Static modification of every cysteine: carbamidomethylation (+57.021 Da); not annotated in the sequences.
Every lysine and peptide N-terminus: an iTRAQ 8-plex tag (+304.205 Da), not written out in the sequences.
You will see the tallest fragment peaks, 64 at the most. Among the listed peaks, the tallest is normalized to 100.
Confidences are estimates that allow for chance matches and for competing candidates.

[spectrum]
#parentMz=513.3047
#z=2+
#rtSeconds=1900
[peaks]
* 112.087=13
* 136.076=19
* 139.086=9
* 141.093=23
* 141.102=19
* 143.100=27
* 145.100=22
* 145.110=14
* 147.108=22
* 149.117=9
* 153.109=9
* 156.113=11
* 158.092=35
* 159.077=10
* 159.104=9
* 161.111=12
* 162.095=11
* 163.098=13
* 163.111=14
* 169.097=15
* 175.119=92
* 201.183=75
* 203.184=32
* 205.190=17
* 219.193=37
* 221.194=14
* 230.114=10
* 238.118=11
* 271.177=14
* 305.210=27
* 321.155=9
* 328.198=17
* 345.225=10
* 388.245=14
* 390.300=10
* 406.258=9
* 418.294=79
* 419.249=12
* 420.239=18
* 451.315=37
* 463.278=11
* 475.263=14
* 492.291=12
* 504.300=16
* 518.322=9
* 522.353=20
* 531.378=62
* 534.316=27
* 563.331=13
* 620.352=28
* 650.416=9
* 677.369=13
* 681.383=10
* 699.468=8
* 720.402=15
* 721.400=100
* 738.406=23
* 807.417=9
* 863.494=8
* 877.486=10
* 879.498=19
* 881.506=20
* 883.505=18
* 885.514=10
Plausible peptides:
- TGAFGLR 99%
Modified residues: only the fixed ones | Chemical formula: C39[13C]7H76N13[15N]O12 | Mass error: -2.3 ppm | Share of listed intensity explained: 29%
Peaks accounted for:
* 112.087 = Imm-R-NH3
* 158.092 = y1-NH3
* 175.119 = y1
* 271.177 = y2-NH3
* 305.210 = cleaved tag
* 328.198 = y3-NH3
* 345.225 = y3
* 406.258 = b1
* 463.278 = b2
* 475.263 = y4-NH3
* 492.291 = y4
* 504.300 = p-H2O++
* 534.316 = b3
* 563.331 = y5
* 620.352 = y6
* 681.383 = b4
* 720.402 = b5-H2O
* 738.406 = b5

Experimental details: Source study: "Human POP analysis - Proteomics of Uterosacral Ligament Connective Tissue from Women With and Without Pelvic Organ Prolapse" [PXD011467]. The sample was sourced from Homo sapiens. Conditions of this sample: material: uterosacral ligament connective tissue. The protein sample was treated with trypsin for digestion. The peptides were measured on Q Exactive.